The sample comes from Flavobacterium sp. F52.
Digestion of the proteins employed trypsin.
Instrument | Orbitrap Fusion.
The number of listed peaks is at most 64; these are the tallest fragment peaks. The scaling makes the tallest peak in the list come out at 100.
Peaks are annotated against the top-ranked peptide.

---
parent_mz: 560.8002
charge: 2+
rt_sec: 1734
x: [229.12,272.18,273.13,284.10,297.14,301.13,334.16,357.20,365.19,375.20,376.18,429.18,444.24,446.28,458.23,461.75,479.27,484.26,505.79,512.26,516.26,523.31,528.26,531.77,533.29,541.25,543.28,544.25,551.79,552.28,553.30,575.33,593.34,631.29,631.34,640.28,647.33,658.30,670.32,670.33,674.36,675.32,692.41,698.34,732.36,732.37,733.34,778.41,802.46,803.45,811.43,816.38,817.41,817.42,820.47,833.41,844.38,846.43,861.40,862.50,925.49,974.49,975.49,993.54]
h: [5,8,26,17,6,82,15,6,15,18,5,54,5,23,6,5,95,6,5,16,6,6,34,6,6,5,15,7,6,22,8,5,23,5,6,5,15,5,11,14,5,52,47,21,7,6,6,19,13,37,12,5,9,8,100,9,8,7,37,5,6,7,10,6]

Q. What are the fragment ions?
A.
446.28 y_3 +WIK
593.34 y_4 +F
692.41 y_5 +V
820.47 y_6 +Q
479.27 y_7++ +H
301.13 b_2 +YH
429.18 b_3 +Q
528.26 b_4 +V
675.32 b_5 +F
861.40 b_6 +W
974.49 b_7 +I
803.45 y_6-NH3
658.30 b_5-NH3
844.38 b_6-NH3
273.13 a_2
647.33 a_5
833.41 a_6
551.79 p-H2O++
552.28 p-NH3++
334.16 internal-FW
365.19 internal-HQV
375.20 internal-QVF
512.26 internal-HQVF

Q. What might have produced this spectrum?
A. YHQVFWIK [99%]